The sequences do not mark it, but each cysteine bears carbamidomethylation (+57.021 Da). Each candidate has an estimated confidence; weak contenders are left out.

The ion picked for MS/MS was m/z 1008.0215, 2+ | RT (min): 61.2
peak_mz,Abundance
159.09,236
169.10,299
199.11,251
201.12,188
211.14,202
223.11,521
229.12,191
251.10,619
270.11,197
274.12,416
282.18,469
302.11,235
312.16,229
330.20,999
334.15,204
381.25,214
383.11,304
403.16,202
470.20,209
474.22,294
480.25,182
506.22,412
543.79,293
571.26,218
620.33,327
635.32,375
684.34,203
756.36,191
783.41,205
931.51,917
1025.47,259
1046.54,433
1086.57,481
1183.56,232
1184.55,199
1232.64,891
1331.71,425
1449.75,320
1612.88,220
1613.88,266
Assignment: LCEPALVSVDPTITSLGDK
Posterior probability: 0.90
Formula: C87H147N21O31S
Monoisotopic mass: 2014.0293 Da
Precursor error: -0.4 ppm
Intensity explained: 42%
Annotated peaks:
620.33: y6+
931.51: y9+
1046.54: y10+
1232.64: y12+
1331.71: y13+
1612.88: y16+
274.12: b2+
403.16: b3+
571.26: b5+
684.34: b6+
783.41: b7+
282.18: internal-PAL
312.16: internal-VDP
381.25: internal-PALV
1613.88: y16+ iso1

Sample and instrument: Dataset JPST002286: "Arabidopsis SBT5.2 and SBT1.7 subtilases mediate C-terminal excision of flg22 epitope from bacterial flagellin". The peptides result from digestion with trypsin. Fragmentation by HCD; spectra measured on Q Exactive.